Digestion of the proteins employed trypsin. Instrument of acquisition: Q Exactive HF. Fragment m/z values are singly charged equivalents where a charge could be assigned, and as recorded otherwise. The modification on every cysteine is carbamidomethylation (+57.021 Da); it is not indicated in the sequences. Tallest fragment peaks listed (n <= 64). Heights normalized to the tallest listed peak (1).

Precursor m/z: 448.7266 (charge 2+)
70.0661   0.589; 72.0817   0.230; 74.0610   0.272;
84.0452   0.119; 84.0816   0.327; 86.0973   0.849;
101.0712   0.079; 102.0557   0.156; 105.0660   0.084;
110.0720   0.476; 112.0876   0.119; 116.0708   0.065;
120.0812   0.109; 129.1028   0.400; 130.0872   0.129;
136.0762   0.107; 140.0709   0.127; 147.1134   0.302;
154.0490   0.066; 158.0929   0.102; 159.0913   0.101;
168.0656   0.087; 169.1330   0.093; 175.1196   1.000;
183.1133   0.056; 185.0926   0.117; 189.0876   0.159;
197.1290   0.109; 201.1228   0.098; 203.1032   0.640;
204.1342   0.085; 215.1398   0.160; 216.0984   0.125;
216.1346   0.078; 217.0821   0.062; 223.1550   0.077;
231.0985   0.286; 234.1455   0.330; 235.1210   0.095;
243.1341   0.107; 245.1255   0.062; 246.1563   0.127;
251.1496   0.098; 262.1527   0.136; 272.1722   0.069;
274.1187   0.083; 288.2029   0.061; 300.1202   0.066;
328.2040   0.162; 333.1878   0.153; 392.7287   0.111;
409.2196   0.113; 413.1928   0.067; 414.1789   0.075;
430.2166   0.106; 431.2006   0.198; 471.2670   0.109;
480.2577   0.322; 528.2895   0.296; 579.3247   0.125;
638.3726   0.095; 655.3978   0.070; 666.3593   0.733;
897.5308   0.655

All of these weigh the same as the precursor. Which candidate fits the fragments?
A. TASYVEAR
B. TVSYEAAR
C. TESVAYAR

C, TESVAYAR. The b and y ions that match come to 2 for A, 3 for B and 7 for C.

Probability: 0.99
Interpreted peaks: {"y1": 175.1196, "y6": 666.3593, "a2": 203.1032, "y4": 480.2577, "b2": 231.0985, "a1": 74.0610, "Imm-V": 72.0817, "Imm-E": 102.0557, "y2": 246.1563, "y5": 579.3247, "Imm-E-H2O": 84.0452, "Imm-R-NH3": 112.0876, "y3": 409.2196, "Imm-Y": 136.0762, "y1-NH3": 158.0929, "b3-H2O": 300.1202}